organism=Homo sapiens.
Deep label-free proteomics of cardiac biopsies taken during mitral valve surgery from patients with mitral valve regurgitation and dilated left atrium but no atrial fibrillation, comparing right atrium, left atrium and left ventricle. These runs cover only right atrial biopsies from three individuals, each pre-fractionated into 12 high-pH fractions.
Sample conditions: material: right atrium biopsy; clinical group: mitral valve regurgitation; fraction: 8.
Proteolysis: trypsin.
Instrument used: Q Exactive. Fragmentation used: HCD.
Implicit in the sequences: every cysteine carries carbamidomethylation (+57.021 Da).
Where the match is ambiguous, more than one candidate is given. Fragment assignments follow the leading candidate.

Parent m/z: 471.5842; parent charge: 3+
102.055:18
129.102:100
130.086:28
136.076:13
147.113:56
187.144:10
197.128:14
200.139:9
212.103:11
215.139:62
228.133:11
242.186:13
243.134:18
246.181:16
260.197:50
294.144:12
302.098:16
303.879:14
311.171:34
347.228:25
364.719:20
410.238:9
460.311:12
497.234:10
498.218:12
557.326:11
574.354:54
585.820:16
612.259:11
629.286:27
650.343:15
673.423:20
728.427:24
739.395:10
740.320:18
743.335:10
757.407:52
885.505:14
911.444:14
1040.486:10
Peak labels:
ion	m/z
y1 +K	147.113
y2 +V	246.181
y3 +T	347.228
y4 +L	460.311
y5 +N	574.354
y6 +V	673.423
b2 +NP	212.103
b3 +V	311.171
b5 +GE	497.234
b6 +D	612.259
b7 +Q	740.320
y1-H2O	129.102
y1-NH3	130.086
y5-NH3	557.326
b3-NH3	294.144
int(GED)	302.098
int(PVGED)	498.218
Imm-E	102.055
Candidate: NPVGEDQVNLTVK
ID confidence: confident, 99%
Elemental formula: C60H101N17O22; Share of listed intensity explained: 52%; Bond coverage: 10 of 12; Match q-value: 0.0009; From protein: Myosin-binding protein C, cardiac-type (MYBPC3, Q14896); Location: 755-767; Species: Homo sapiens; Residues whose order the peaks leave open: N1-P2, G4-E5